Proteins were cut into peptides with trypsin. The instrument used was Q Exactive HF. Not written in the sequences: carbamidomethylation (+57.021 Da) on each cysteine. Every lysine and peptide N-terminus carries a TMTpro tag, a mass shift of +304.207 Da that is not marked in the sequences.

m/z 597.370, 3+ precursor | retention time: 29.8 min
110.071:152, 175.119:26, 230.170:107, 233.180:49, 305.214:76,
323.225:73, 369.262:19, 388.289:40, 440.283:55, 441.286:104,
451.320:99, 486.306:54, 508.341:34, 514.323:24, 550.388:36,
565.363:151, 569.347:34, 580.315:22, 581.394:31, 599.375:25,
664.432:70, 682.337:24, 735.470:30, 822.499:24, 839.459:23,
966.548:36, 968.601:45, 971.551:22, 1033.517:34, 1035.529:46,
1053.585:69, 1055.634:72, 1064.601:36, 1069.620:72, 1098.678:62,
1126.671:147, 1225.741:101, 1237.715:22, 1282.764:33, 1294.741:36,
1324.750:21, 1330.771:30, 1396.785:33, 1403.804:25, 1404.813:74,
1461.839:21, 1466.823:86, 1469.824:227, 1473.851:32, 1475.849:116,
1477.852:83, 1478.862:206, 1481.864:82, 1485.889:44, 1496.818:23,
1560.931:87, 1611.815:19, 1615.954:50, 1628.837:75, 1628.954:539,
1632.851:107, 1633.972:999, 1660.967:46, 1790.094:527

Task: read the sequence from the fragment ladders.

At charge 3+, a precursor m/z of 597.370 gives a neutral mass of 1789.088 Da.

y series from the C-terminal end, starting value H2O + H+ (19.018):
y1 451.320: +432.302 = K(+304.21)
y2 508.341: +57.021 = G
y3 565.363: +57.022 = G
y4 664.432: +99.069 = V
y5 735.470: +71.038 = A
y6 822.499: +87.029 = S
y8 966.548: +144.049 = a gap that could be G + S
y9 1053.585: +87.037 = S
From the last y ion to the whole peptide (MH+): 736.51 = K(+304.21) with the terminal +304.21

b-ion ladder, read starting at the N-terminus, from a single proton (1.007):
b? 968.601: +967.594 = a gap, not read here
b? 1055.634: +87.033 = S
b? 1126.671: +71.037 = A
b? 1225.741: +99.070 = V
b? 1282.764: +57.023 = G
The last b ion falls 489.32 short of MH+ minus water, which corresponds to a gap that could be G + K(+304.21)

Partial sequence: KS{144.049}SAVGGK.

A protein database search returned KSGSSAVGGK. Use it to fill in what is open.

144.049 Da is GS, whose residues add up to 144.053.
Calculated mass 1789.088 Da; observed 1789.088 Da.

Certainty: almost certain, 99%
Identified fragments: whole tag 305.214, b1^2 369.262, b3^2 441.286, y1 451.320, y2 508.341, y3 565.363, y4 664.432, y5 735.470, y6 822.499, y8 966.548, b4 968.601, y9 1053.585, b5 1055.634, a6 1098.678, b6 1126.671, b7 1225.741, b8 1282.764, parent 1790.094